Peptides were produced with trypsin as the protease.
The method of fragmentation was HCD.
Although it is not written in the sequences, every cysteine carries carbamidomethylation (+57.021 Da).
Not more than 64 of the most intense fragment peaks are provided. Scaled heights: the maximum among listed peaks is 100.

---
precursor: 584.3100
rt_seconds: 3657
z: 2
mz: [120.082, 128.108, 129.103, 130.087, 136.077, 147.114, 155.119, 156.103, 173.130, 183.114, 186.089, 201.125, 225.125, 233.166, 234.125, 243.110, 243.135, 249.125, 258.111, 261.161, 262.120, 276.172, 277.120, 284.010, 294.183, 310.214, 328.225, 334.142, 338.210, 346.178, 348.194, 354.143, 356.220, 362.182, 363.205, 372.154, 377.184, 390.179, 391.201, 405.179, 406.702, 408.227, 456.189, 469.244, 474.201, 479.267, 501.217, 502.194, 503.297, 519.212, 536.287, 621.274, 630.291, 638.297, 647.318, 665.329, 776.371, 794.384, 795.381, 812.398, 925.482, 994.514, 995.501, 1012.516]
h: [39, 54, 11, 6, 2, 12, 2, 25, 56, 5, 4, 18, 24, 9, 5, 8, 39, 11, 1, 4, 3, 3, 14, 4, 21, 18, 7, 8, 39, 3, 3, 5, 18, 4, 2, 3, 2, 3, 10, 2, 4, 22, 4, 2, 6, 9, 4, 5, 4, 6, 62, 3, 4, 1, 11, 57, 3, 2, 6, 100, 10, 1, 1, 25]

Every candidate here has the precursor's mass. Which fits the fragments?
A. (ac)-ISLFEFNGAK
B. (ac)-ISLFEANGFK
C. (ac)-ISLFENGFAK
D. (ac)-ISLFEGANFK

(ac)-ISLFEGANFK (D).

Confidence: confident
Labelled peaks: 120.082 immonium F; 128.108 a1; 129.103 y1-H2O; 130.087 y1-NH3; 147.114 y1; 156.103 b1; 173.130 int. SL-CO; 183.114 int. SL-H2O; 186.089 int. AN; 201.125 int. SL; 225.125 b2-H2O; 233.166 int. LF-CO; 234.125 int. NF-CO; 243.110 int. GAN; 243.135 b2; 249.125 int. FE-CO; 258.111 int. EGA; 261.161 int. LF; 262.120 int. NF; 276.172 y2-H2O; 277.120 int. FE; 294.183 y2; 328.225 a3; 334.142 int. FEG; 338.210 b3-H2O; 348.194 int. SLF; 356.220 b3; 372.154 int. EGAN; 390.179 int. GANF; 391.201 y3-NH3; 405.179 int. FEGA; 406.702 y7 2+; 408.227 y3; 479.267 y4; 536.287 y5; 647.318 y6-H2O; 665.329 y6; 794.384 y7-H2O; 812.398 y7; 925.482 y8; 994.514 y9-H2O; 1012.516 y9